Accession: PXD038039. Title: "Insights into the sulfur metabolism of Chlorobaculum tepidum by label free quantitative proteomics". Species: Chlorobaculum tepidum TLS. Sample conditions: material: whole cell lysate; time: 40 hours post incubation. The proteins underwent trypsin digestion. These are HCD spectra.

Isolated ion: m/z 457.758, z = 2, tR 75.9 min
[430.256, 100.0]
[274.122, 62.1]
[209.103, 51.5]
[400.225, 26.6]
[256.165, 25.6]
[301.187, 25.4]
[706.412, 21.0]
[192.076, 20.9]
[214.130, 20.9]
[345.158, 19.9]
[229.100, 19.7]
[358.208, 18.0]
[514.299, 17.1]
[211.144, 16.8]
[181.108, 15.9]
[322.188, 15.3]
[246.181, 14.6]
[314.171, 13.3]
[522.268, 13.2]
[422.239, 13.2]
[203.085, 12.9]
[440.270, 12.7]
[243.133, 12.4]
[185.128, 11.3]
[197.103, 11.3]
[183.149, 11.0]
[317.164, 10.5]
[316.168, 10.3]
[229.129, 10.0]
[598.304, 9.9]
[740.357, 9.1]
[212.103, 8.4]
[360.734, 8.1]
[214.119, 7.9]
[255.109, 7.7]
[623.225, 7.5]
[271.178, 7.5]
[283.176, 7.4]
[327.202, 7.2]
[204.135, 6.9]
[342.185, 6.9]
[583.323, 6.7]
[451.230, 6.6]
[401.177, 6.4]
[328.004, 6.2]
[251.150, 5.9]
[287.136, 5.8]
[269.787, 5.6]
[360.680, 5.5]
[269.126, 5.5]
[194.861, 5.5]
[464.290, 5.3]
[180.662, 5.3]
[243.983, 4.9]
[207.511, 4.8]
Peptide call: AHLEAFVK (prob. 0.99)
Mods: none
Elemental formula: C43H67N11O11
Cleavages seen: 6 of 7
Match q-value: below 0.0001
Protein: Phosphoenolpyruvate-protein phosphotransferase (ptsI, Q8KFW6)
Protein's organism: Chlorobaculum tepidum
Neutral mass: 913.501 Da
Order not fixed by the main ion series: V7-K8
Peak assignments:
181.11 a2
209.10 b2
246.18 y2
322.19 b3
422.24 y7²⁺
451.23 b4
464.29 y4
522.27 b5
706.41 y6